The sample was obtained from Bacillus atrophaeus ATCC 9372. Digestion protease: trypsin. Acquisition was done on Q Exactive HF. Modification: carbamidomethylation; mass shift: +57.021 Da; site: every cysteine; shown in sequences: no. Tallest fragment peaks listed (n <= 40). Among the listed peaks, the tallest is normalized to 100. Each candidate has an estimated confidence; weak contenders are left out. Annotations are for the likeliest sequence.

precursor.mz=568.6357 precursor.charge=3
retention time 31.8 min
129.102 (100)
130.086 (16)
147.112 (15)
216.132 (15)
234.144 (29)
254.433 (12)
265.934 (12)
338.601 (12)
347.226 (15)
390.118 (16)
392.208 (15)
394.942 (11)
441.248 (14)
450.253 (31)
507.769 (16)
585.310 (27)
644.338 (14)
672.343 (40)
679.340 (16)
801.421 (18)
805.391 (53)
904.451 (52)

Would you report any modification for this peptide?
No reportable modification.

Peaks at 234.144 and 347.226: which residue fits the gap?
A difference of 113.082 is observed; it matches leucine or isoleucine (L/I), residue mass 113.084.

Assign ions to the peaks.
y1-18 at 129.102 | y7 at 805.391 | y8 at 904.451 | b6 at 672.343 | b8^2 at 450.253 | y2 at 234.144 | b5 at 585.310 | b9^2 at 507.769 | b12^2 at 679.340 | y1-17 at 130.086 | b7-17^2 at 392.208 | y2-18 at 216.132 | y1 at 147.112 | y3 at 347.226 | b8-18^2 at 441.248

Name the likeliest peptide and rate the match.
- RINSNSKVDDVELSK (prob. 0.99)

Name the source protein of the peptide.
ATP-dependent Clp protease ATP-binding subunit ClpX (clpX, A0ABM5LZN5), residues 95 to 109.

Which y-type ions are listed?
y1, y2, y3, y7 and y8.